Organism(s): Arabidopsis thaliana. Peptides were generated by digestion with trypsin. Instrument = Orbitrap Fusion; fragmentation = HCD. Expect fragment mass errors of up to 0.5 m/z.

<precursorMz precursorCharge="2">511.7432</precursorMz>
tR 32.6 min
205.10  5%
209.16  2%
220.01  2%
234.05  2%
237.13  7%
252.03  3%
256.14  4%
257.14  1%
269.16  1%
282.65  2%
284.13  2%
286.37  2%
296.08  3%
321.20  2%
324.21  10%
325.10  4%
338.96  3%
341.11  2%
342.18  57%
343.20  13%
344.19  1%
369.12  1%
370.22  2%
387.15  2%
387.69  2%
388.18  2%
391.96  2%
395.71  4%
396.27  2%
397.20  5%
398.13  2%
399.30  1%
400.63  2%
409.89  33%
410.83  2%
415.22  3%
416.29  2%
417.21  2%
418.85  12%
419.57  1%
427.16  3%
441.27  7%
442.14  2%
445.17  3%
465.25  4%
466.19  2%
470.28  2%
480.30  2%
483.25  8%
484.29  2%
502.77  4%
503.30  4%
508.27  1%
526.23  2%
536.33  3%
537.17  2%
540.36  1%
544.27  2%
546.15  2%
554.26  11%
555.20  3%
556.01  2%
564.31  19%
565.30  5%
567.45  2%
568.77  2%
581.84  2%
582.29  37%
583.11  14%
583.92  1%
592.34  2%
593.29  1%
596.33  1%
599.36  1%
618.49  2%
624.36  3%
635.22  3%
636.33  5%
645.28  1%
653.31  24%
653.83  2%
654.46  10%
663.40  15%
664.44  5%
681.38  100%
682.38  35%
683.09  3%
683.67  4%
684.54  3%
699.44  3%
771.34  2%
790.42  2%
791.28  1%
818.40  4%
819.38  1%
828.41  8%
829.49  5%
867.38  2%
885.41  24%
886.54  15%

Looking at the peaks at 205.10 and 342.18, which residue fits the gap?
Spacing 137.08 -> histidine (H), residue mass 137.06.

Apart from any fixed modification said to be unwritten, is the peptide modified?
No.

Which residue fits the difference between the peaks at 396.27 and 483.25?
That is a gap of 86.98, so it matches serine (S) (residue mass 87.03).

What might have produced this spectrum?
1. HGGSGSVVHW: high, 99%

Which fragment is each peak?
205.10 (y1+ +W); 342.18 (y2+ +H); 441.27 (y3+ +V); 828.41 (y8+); 885.41 (y9+ +G); 396.27 (b5+); 483.25 (b6+ +S); 582.29 (b7+ +V); 681.38 (b8+ +V); 818.40 (b9+ +H); 409.89 (b9++); 324.21 (y2-H2O+); 465.25 (b6-H2O+); 564.31 (b7-H2O+); 663.40 (b8-H2O+); 554.26 (a7+); 653.31 (a8+); 790.42 (a9+); 442.14 (y3+ M+1); 466.19 (b6-H2O+ M+1); 484.29 (b6+ M+1); 565.30 (b7-H2O+ M+1); 583.11 (b7+ M+1); 664.44 (b8-H2O+ M+1); 682.38 (b8+ M+1); 819.38 (b9+ M+1); 829.49 (y8+ M+1); 886.54 (y9+ M+1)

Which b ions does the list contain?
b5, b6, b7, b8 and b9.